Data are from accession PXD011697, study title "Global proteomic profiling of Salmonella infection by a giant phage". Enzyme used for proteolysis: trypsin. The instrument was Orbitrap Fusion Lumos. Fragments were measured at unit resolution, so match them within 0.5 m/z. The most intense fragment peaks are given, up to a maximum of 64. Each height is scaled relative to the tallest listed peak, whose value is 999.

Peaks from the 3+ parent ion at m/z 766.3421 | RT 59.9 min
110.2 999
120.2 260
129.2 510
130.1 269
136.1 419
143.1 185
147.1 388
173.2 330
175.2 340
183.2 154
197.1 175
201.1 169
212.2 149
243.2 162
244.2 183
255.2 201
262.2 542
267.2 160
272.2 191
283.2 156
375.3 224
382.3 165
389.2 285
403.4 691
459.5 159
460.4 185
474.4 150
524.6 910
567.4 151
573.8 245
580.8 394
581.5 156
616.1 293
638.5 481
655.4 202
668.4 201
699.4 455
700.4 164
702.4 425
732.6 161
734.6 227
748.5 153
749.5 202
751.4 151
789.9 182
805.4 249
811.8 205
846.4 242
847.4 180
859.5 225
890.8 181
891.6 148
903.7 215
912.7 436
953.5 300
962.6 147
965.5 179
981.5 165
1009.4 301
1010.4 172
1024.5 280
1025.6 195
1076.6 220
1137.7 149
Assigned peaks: 147.1 is y1 | 262.2 is y2 | 375.3 is y3 | 474.4 is y4 | 699.4 is b6 | 846.4 is b7 | 1009.4 is b8 | 573.8 is b9^2 | 638.5 is b10^2 | 811.8 is b13^2 | 912.7 is b15^2 | 129.2 is y1-18 | 244.2 is y2-18 | 567.4 is y10-18^2 or b5-17 | 110.2 is Imm-H | 120.2 is Imm-F | 136.1 is Imm-Y | 700.4 is b6 13C | 1010.4 is b8 13C
Best match: (+26.02)-TREGNDFYHEMTDSNVIDK (prob. 40%) or (+26.02)-TREGNDFYHEMTDSNVLDK (prob. 40%) or something else (prob. 20%)
These differ only by I and L, which have the same mass.
Precursor neutral mass: 2296.004 Da